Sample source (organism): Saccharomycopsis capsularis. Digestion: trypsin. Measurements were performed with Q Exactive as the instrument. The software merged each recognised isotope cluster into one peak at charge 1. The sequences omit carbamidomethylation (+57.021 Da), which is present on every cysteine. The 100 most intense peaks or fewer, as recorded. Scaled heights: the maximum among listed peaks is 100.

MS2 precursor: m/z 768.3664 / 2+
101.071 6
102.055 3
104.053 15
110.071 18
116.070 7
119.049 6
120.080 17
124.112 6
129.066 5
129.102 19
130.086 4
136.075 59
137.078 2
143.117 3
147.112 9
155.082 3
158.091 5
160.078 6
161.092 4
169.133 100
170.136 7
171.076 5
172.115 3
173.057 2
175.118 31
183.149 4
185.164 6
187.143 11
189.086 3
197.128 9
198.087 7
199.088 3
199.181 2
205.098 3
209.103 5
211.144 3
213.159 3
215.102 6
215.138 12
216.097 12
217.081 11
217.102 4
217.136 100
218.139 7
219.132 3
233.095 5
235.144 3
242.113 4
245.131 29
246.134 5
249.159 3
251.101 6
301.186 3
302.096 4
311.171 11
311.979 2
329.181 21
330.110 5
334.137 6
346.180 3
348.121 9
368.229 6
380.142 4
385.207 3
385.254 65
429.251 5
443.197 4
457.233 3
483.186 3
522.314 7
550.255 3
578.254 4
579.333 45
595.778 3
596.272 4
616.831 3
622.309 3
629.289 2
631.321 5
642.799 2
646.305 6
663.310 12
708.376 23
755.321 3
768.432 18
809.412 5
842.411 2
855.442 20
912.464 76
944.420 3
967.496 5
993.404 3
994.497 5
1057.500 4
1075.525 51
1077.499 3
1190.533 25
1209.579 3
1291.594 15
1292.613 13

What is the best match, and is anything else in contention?
1. IMTDYGFEGHPLR (99%)

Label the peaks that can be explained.
102.055: imm E, 104.053: imm M, 110.071: imm H, 120.080: imm F, 136.075: imm Y, 137.078: imm Y 13C, 158.091: y1-NH3, 175.118: y1, 183.149: int. PL-CO, 189.086: int. TD-CO, 205.098: int. GF, 211.144: int. PL, 217.081: int. TD, 217.136: a2, 218.139: a2 13C, 233.095: int. MT, 245.131: b2, 246.134: b2 13C, 330.110: int. MTD-H2O, 334.137: int. GFE, 346.180: b3, 348.121: int. MTD, 368.229: y3-NH3, 380.142: int. TDY, 385.254: y3, 443.197: b4-H2O, 483.186: int. DYGF, 522.314: y4, 579.333: y5, 595.778: y10 2+, 646.305: y11 2+, 708.376: y6, 855.442: y7, 912.464: y8, 1075.525: y9, 1291.594: y11

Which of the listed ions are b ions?
b2 and b3.

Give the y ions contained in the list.
y1, y3, y4, y5, y6, y7, y8, y9, y10 and y11.